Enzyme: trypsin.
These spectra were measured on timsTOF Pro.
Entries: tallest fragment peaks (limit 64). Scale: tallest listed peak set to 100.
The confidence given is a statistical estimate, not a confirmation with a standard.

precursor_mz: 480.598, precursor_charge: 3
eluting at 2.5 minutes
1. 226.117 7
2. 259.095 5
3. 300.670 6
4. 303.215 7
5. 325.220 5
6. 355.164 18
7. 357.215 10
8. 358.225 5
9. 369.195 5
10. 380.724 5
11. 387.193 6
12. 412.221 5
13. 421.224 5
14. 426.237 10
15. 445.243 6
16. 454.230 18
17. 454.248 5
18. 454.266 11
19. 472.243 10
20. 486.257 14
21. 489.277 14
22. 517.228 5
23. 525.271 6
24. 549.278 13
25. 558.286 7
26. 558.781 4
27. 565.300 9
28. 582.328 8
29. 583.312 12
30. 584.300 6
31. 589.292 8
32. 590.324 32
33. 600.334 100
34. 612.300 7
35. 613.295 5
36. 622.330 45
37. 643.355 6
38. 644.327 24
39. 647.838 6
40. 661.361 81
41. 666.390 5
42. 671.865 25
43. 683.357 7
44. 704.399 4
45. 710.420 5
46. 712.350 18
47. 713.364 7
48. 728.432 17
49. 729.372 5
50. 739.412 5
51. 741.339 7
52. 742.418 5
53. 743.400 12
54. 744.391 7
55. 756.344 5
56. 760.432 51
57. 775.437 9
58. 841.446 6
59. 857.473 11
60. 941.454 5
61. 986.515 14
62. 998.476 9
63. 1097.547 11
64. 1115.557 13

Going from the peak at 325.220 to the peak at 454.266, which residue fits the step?
The interval measures 129.046 and matches glutamate (E), residue mass 129.043.

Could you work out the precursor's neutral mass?
From (m/z − 1.00728) × 3 we get 1438.772 Da.

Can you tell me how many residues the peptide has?
It contains 12 residues.

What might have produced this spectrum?
PVKEEEKPQEVK - 99%

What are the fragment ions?
y(5) at 600.33, y(5)²⁺ at 300.67, y(6) at 728.43, y(7) at 857.47, y(8) at 986.52, y(9) at 1115.56, y(9)²⁺ at 558.29, y(10)²⁺ at 622.33, y(11)²⁺ at 671.87, b(3) at 325.22, b(4) at 454.27, b(5) at 583.31, b(6) at 712.35, y(3)-H2O at 357.22, y(4)-NH3 at 486.26, y(5)-H2O at 582.33, y(6)-H2O at 710.42, y(9)-H2O at 1097.55, y(9)-H2O²⁺ at 549.28, b(5)-H2O at 565.30, b(10)-NH3²⁺ at 589.29, int. PQ at 226.12, int. EE at 259.10, int. PQE at 355.16, int. PQEV at 454.23

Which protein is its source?
Neurofilament heavy polypeptide (NEFH, P12036), residues 823 to 834.

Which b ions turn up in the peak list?
b3, b4, b5 and b6.

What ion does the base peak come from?
The signal at m/z 600.334 is annotated y(5): the last 5 residues (PQEVK), charge 1+.

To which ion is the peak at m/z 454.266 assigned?
The ion b(4) gives the peak at m/z 454.266; it corresponds to the first 4 residues (PVKE), charge 1+.